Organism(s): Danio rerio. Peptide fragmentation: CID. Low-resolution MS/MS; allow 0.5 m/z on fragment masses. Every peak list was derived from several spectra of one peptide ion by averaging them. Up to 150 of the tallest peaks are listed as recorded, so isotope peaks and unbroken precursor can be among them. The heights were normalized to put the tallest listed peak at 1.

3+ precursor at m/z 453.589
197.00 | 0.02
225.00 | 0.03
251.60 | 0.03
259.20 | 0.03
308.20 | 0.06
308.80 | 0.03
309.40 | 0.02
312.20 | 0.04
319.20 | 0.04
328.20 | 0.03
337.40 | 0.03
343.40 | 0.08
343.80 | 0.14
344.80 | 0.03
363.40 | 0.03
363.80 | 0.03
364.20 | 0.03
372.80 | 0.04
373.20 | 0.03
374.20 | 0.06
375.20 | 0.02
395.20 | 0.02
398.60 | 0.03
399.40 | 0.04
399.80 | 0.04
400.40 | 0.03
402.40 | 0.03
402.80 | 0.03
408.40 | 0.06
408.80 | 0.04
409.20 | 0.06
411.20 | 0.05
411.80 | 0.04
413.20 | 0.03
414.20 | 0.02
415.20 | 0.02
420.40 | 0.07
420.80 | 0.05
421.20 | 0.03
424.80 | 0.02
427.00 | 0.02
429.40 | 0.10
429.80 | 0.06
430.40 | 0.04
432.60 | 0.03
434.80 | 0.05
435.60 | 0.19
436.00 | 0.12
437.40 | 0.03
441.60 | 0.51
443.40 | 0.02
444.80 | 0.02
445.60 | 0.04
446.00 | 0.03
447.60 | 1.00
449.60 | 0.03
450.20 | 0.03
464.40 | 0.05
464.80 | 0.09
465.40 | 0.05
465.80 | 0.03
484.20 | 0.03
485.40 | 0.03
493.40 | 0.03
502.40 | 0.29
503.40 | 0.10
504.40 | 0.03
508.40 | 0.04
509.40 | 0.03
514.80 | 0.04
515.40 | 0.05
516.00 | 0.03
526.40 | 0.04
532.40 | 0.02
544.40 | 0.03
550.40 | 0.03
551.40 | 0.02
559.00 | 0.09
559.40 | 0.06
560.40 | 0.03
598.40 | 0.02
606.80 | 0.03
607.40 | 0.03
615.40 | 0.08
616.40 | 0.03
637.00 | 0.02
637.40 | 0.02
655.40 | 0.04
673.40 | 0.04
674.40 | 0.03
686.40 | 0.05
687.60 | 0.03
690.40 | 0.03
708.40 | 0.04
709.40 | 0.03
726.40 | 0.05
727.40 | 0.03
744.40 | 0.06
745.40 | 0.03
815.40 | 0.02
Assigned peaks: precursor-18(3+) at 447.60, y4 at 502.40, y6(2+) at 343.80, b8(2+) at 429.40, y4 M+1 at 503.40, y10(2+) at 559.00, y8(2+) at 464.80, y5 at 615.40, b7 at 744.40, y6 at 686.40, b6 at 673.40, y5 M+1 at 616.40, b5 at 544.40, b7 M+1 at 745.40, y6 M+1 at 687.60, y7 at 815.40
Best match: ELSTLEALQNLK [almost certain, 99%]
Mods: none | Chemical formula: C59H103N15O21 | Intensity explained: 37% | Cleavages seen: 6 of 11